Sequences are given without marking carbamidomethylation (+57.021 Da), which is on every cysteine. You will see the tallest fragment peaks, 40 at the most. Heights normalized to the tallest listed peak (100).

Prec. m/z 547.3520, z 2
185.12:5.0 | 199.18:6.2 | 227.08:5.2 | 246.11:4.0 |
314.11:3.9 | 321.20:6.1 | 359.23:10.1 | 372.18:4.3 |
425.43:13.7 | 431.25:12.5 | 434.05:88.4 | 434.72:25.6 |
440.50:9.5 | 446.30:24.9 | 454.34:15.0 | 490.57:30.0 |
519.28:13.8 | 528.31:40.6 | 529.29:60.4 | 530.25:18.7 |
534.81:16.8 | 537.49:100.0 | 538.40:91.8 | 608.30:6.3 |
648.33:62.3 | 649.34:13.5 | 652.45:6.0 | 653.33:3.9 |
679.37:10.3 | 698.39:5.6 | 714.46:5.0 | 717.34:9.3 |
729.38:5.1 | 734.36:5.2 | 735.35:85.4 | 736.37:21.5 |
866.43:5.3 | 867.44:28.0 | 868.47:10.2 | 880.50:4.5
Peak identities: 199.18 is a2, 227.08 is b2, 359.23 is b3, 425.43 is y7-H2O++, 434.05 is y7++, 446.30 is b4, 648.33 is y5, 649.34 is y5 isotope, 717.34 is y6-H2O, 735.35 is y6, 736.37 is y6 isotope, 867.44 is y7, 868.47 is y7 isotope
Best hit: ILK(+4.03)SPEIQR(+6.02) [98%]
Modifications: a SILAC label on K3 and a heavy SILAC label on R9 | Intensity explained: 42% | Bonds covered: 3 of 8 | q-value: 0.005 | Observed mass: 1092.689 Da | Residues whose order the peaks leave open: P5-R9

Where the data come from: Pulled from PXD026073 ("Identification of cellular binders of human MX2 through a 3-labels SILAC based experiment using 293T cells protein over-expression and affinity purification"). Sample: Homo sapiens. Sample conditions: strain: 293T; material: cell lysate; extract: streptavidin affinity purification. Digestion enzyme: trypsin. Which instrument? LTQ Orbitrap Velos. MS2 resolution: low (0.5 m/z tolerance).